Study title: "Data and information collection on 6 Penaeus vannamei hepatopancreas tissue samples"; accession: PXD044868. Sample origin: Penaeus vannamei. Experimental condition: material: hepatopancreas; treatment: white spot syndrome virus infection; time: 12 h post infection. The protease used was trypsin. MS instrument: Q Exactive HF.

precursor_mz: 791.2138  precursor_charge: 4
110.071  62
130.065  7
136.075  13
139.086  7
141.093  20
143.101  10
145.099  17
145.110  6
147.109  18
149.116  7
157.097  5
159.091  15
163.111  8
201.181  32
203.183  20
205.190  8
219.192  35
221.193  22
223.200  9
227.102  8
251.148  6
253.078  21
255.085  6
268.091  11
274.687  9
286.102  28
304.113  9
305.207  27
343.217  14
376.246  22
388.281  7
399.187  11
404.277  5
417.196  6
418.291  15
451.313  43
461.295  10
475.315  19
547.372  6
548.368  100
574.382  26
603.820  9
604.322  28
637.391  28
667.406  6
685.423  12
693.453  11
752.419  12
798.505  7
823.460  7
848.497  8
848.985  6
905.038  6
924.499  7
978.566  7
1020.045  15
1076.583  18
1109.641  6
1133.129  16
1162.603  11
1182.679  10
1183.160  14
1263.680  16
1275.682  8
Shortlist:
1. (itraq8)-AVVWTVSDK(itraq8)EEEGLLVLHPK(itraq8) - 0.99
Modified residues: an iTRAQ 8-plex tag on the N-terminus, an iTRAQ 8-plex tag on K9 and an iTRAQ 8-plex tag on K20
Molecular formula: C124[13C]21H237N34[15N]3O40
Theoretical neutral mass: 3160.8264 Da
Mass error: -0.1 ppm
Bond coverage: 11 of 19
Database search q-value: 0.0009
Protein: Elongator complex protein 2 (C7M84_024504, A0A3R7MGZ8)
Location: 82-101
Species: Penaeus vannamei
Observed mass: 3160.826 Da
Residues whose order the peaks leave open: W4-D8, K9-G13
Ions assigned: 451.313 [y1]; 548.368 [y2]; 274.687 [y2²⁺]; 685.423 [y3]; 343.217 [y3²⁺]; 798.505 [y4]; 667.406 [y12³⁺]; 376.246 [b1]; 475.315 [b2]; 574.382 [b3]; 1020.045 [b13²⁺]; 1076.583 [b14²⁺]; 1133.129 [b15²⁺]; 1182.679 [b16²⁺]; 110.071 [imm. H]; 159.091 [imm. W]